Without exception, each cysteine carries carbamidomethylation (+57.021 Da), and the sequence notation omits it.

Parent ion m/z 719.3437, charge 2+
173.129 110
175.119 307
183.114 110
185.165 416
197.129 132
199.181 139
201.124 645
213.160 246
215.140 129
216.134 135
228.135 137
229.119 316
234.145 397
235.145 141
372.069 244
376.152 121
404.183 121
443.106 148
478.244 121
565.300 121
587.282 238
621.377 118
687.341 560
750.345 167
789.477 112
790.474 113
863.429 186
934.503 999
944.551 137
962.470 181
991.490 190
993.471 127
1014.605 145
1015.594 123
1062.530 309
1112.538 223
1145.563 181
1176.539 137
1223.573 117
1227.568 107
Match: unassigned
Observed mass: 1436.673 Da

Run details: Cleaved with trypsin. Recorded on Q Exactive.